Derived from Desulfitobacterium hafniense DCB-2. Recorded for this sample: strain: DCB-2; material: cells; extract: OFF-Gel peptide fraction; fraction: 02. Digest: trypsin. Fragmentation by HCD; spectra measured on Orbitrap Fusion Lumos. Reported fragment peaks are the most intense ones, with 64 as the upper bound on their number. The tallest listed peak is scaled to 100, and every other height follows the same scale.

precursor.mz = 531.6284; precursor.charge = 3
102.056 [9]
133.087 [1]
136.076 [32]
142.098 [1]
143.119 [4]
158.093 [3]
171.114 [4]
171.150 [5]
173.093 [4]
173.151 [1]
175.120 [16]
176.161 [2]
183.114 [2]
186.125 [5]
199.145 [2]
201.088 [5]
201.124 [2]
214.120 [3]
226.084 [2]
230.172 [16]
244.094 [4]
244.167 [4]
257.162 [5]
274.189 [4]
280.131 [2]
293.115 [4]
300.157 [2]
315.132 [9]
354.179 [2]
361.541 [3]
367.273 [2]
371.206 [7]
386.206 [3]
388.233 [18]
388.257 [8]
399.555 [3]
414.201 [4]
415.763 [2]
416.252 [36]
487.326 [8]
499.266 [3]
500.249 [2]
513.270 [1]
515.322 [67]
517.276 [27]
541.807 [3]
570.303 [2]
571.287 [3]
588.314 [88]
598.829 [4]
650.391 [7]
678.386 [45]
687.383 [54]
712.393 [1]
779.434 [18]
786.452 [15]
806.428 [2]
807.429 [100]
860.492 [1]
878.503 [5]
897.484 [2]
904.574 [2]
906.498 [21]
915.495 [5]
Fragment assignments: 175.120 y(1) +R, 274.189 y(2) +V, 388.233 y(3) +N, 517.276 y(4) +E, 588.314 y(5) +A, 687.383 y(6) +V, 786.452 y(7) +V, 915.495 y(8) +E, 416.252 b(1) +[TMT6plex]-W, 515.322 b(2) +V, 678.386 b(3) +Y, 807.429 b(4) +E, 906.498 b(5) +V, 158.093 y(1)-NH3, 257.162 y(2)-NH3, 371.206 y(3)-NH3, 499.266 y(4)-H2O, 500.249 y(4)-NH3, 570.303 y(5)-H2O, 571.287 y(5)-NH3, 897.484 y(8)-H2O, 388.257 a(1), 487.326 a(2), 650.391 a(3), 779.434 a(4), 878.503 a(5), 143.119 VA-CO internal, 171.114 VA internal, 171.150 VV-CO internal, 173.093 AE-CO internal, 186.125 NV-CO internal, 199.145 VV internal, 201.088 AE internal, 214.120 NV internal, 226.084 EN-H2O internal, 244.094 EN internal, 293.115 YE internal, 300.157 VAE internal, 315.132 AEN internal, 414.201 VAEN internal, 102.056 imm. E, 136.076 imm. Y, 230.172 tag ion
Ranking: {"[TMT6plex]-WVYEVVAENVR": "99%"}
Theoretical neutral mass: 1591.8561 Da
Error: +4.5 ppm
Share of listed intensity explained: 94%
Cleavages seen: 10 of 10
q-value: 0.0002
From protein: Single-stranded DNA-binding protein (Dhaf_4935, B8G0J3)
Organism: Desulfitobacterium hafniense
Precursor neutral mass: 1591.863 Da
Stretches of unproven order: none